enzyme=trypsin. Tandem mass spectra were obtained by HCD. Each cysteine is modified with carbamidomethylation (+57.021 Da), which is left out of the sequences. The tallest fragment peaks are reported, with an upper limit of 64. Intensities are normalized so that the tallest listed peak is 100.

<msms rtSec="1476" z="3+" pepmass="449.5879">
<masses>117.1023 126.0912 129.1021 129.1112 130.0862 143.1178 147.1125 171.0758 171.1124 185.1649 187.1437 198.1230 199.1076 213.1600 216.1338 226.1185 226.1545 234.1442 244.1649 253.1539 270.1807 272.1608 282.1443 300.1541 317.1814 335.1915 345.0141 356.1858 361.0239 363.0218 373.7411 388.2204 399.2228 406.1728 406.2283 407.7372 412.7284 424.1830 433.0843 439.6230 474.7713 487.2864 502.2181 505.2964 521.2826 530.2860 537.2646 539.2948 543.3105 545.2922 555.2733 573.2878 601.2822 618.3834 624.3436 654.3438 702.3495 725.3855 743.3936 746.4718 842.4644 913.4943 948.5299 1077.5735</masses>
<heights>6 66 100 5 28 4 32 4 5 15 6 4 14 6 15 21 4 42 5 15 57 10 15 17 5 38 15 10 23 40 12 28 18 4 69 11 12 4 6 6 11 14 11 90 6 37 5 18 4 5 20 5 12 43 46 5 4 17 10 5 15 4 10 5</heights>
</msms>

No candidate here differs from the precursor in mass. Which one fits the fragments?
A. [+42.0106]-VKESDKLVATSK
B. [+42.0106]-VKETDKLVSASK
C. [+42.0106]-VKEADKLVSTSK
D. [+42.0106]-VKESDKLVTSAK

A: [+42.0106]-VKESDKLVATSK. Looking at matched b and y ions, we get 17 for A, 9 for B, 10 for C and 15 for D.

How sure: 0.99
What each peak is: 129.1021 y1-H2O, 130.0862 y1-NH3, 143.1178 internal VA-CO, 147.1125 y1, 171.1124 internal VA, 185.1649 internal LV-CO, 213.1600 internal LV, 216.1338 y2-H2O, 234.1442 y2, 253.1539 y5++, 270.1807 b2, 272.1608 internal VAT, 317.1814 y3-H2O, 335.1915 y3, 356.1858 b6-H2O++, 373.7411 y7++, 388.2204 y4-H2O, 399.2228 b3, 406.2283 y4, 412.7284 b7-H2O++, 474.7713 y9++, 487.2864 y5-H2O, 505.2964 y5, 530.2860 y10-H2O++, 539.2948 y10++, 573.2878 a5, 601.2822 b5, 618.3834 y6, 746.4718 y7, 842.4644 b7, 948.5299 y9, 1077.5735 y10